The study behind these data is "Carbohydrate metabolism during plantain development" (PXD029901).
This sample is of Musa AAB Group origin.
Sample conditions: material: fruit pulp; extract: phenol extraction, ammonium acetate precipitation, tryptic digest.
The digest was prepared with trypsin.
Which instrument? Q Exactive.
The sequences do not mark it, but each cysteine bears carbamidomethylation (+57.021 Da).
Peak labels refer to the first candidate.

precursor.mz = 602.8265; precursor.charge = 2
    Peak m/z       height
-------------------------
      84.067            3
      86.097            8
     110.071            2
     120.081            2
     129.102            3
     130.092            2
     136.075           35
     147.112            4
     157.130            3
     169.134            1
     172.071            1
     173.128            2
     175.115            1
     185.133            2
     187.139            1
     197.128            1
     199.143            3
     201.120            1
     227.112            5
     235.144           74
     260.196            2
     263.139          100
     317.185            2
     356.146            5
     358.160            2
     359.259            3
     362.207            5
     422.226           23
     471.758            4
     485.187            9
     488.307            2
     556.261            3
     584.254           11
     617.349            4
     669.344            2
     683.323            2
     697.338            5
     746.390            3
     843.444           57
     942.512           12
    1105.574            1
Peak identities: 147.112 is y1; 260.196 is y2; 488.307 is y4; 617.349 is y5; 746.390 is y6; 843.444 is y7; 422.226 is y7++; 942.512 is y8; 471.758 is y8++; 1105.574 is y9; 263.139 is b2; 362.207 is b3; 129.102 is y1-H2O; 235.144 is a2; 169.134 is int. VP-CO; 197.128 is int. VP; 356.146 is int. PEE; 358.160 is int. EEV; 485.187 is int. PEEE; 584.254 is int. PEEEV; 697.338 is int. PEEEVL; 86.097 is immonium L/I; 136.075 is immonium Y
Sequence: VYVPEEEVLK, 99%
Modifications: none; Monoisotopic mass: 1203.6387 Da; Intensity explained: 91%